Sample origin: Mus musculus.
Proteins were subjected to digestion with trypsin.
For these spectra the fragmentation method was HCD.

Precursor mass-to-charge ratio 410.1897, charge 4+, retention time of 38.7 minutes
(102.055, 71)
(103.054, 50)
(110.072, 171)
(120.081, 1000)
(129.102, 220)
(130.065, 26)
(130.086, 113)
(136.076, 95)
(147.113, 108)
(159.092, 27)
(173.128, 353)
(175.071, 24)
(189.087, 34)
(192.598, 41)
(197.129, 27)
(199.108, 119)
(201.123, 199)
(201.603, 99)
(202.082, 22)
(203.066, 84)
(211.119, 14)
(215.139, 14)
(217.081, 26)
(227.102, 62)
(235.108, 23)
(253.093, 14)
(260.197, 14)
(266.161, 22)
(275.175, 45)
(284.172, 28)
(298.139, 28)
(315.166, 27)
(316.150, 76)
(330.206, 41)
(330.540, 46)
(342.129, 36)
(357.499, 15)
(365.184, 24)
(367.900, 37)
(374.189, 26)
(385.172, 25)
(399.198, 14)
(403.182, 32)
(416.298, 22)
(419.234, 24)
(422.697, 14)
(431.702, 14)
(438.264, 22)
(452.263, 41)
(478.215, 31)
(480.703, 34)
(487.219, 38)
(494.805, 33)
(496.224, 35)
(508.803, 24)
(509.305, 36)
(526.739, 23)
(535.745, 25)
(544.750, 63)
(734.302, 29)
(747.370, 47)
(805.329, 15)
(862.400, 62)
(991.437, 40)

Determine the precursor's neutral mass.
M = (m/z − 1.00728) × 4 = 1636.730 Da.

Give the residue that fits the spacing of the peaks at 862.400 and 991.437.
For a gap of 129.037, the match is glutamate (E), with residue mass 129.043.

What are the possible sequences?
SLDSFPEDFC[Carbamidomethyl]RHK (0.99)

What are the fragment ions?
* 102.06 = Imm-E
* 110.07 = Imm-H
* 120.08 = Imm-F
* 129.10 = y(1)-H2O
* 130.09 = y(1)-NH3
* 147.11 = y(1)
* 173.13 = a(2)
* 175.07 = int DS-CO
* 199.11 = int PE-CO
* 201.12 = b(2)
* 203.07 = int DS
* 227.10 = int PE
* 235.11 = int SF
* 266.16 = y(2)-H2O
* 284.17 = y(2)
* 298.14 = b(3)-H2O
* 316.15 = b(3)
* 342.13 = int PED
* 374.19 = y(5)++
* 385.17 = b(4)-H2O
* 403.18 = b(4)
* 422.70 = y(6)-H2O++
* 431.70 = y(6)++
* 487.22 = y(7)-H2O++
* 496.22 = y(7)++
* 535.75 = y(8)-H2O++
* 544.75 = y(8)++
* 747.37 = y(5)
* 805.33 = int PEDFC[Carbamidomethyl]R
* 862.40 = y(6)
* 991.44 = y(7)

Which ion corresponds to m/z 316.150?
m/z 316.150 is assigned as b(3), that is, the first 3 residues (SLD), charge 1+.

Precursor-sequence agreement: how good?
A theoretical m/z of 410.1899 puts the error at -0.4 ppm.

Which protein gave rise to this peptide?
N-terminal kinase-like protein (Scyl1, Q9EQC5), residues 300 to 312.

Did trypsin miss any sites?
Yes; the enzyme missed 1, after R11.